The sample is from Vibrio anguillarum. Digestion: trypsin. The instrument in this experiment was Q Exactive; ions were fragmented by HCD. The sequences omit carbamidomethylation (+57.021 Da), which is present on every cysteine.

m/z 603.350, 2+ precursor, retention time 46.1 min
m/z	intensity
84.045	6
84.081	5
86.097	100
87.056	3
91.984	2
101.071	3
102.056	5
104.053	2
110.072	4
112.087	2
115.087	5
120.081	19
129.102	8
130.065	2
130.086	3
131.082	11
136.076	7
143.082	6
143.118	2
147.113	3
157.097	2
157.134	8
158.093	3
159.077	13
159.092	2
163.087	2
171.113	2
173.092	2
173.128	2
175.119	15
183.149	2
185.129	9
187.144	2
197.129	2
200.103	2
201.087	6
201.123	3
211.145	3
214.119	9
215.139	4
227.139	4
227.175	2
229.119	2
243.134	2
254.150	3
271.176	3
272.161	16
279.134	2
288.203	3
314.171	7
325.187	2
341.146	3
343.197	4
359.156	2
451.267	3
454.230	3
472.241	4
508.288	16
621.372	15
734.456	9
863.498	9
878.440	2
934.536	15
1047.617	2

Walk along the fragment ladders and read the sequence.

The precursor appears at m/z 603.350 with charge 2+; its neutral mass is 1204.685 Da.

y series (read from the C-terminus; start 19.018, water plus a proton):
y1 175.119: +156.101 = R
y2 288.203: +113.084 = L/I
y3 451.267: +163.064 = Y
y4 508.288: +57.021 = G
y5 621.372: +113.084 = L/I
y6 734.456: +113.084 = L/I
y7 863.498: +129.042 = E
y8 934.536: +71.038 = A
y9 1047.617: +113.081 = L/I
Gap between the last y ion and the whole peptide (MH+): 158.08 = a mass that would fit A + S, or G + T

b ladder, read from the N-terminal end, beginning with a proton (1.007):
b2 159.077: +158.070 = a mass that would fit A + S, or G + T
b3 272.161: +113.084 = L/I
b4 343.197: +71.036 = A
b5 472.241: +129.044 = E

Combined: [158.070]LAELLGYLR. These steps give only the mass of each gap. L is written for L/I.

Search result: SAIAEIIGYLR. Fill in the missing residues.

The gap of 158.070 is SA, calculated 158.069.
Whole peptide: calculated 1204.682 Da, measured 1204.685.

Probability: 99%
Labelled peaks: y1+ +R at 175.119; y2+ +L at 288.203; y3+ +Y at 451.267; y4+ +G at 508.288; y5+ +I at 621.372; y6+ +I at 734.456; y7+ +E at 863.498; y8+ +A at 934.536; y9+ +I at 1047.617; b2+ +SA at 159.077; b3+ +I at 272.161; b4+ +A at 343.197; b5+ +E at 472.241; y1-NH3+ at 158.093; y2-NH3+ at 271.176; b3-H2O+ at 254.150; b4-H2O+ at 325.187; b5-H2O+ at 454.230; a2+ at 131.082; internal IG-CO at 143.118; internal AI-CO at 157.134; internal IG at 171.113; internal AE-CO at 173.092; internal AI at 185.129; internal AE at 201.087; internal EI-CO at 215.139; internal II at 227.175; internal EI at 243.134; internal IAE at 314.171; immonium E-H2O at 84.045; immonium L/I at 86.097; immonium E at 102.056; immonium R-NH3 at 112.087; immonium Y at 136.076